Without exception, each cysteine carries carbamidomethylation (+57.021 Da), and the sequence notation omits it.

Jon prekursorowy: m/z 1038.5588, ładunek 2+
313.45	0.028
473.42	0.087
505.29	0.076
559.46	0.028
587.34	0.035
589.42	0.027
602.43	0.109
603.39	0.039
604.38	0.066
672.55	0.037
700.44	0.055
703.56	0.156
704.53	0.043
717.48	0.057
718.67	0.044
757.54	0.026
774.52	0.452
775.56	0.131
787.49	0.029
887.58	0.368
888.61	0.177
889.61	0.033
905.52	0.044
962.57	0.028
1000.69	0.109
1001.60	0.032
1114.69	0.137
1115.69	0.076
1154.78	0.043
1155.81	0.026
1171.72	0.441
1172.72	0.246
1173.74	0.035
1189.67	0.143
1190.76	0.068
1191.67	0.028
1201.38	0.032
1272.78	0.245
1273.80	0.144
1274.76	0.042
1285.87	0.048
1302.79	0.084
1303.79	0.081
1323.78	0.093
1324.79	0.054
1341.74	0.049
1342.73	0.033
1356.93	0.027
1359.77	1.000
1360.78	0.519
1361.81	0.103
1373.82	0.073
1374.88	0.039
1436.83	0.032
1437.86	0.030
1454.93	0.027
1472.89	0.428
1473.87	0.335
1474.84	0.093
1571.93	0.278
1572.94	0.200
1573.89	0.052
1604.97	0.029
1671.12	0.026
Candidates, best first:
  YQNVVISTGNIIATELGQR (almost certain, 99%)
Calculated monoisotopic mass: 2075.1011 Da
Share of listed intensity explained: 84%
Bonds covered: 13 of 18
Protein match: GCS light chain (Gclm, Q9VCW6)
Observed mass: 2075.103 Da
Residues the ladder does not order: Y1-N3, L16-R19
Peak labels:
mz,ion
473.42,y4+
505.29,b4+
587.34,b5-NH3+
602.43,y5+
603.39,y5+ 13C
604.38,b5+
700.44,b6-NH3+
703.56,y6+
704.53,y6+ 13C
717.48,b6+
757.54,y7-NH3+
774.52,y7+
775.56,y7+ 13C
787.49,b7-NH3+
887.58,y8+
905.52,b8+
962.57,b9+
1000.69,y9+
1001.60,y9+ 13C
1114.69,y10+
1115.69,y10+ 13C
1154.78,y11-NH3+
1155.81,y11-NH3+ 13C
1171.72,y11+
1189.67,b11+
1190.76,b11+ 13C
1272.78,y12+
1273.80,y12+ 13C
1285.87,b12-NH3+
1302.79,b12+
1303.79,b12+ 13C
1341.74,y13-H2O+
1356.93,b13-NH3+
1359.77,y13+
1360.78,y13+ 13C
1373.82,b13+
1374.88,b13+ 13C
1454.93,y14-H2O+
1472.89,y14+
1473.87,y14+ 13C
1571.93,y15+
1572.94,y15+ 13C
1671.12,y16+

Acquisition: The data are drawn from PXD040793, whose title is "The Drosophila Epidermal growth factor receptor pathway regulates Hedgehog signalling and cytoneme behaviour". The sample originates from Drosophila melanogaster. The study asks how the EGFR pathway regulates Hedgehog signalling and cytoneme behaviour in Drosophila epithelia, with a focus on the Hh co-receptor Ihog. To find Ihog-binding proteins, larvae expressing Ihog-RFP or RFP alone were lysed, the tagged proteins were pulled down with RFP-Trap beads, and the co-precipitated proteins were identified by LC-MS/MS. The sample: material: whole larvae; genotype: act-Gal4, Gal80ts > UAS-Ihog-RFP; treatment: RFP-Trap pull-down of Ihog-RFP; time: 18 h transgene expression; extract: RFP-Trap immunoprecipitate. Protein digestion was performed with trypsin. Note that the data were acquired on LTQ Orbitrap Velos with CID fragmentation. Fragment m/z values are accurate only to about 0.5.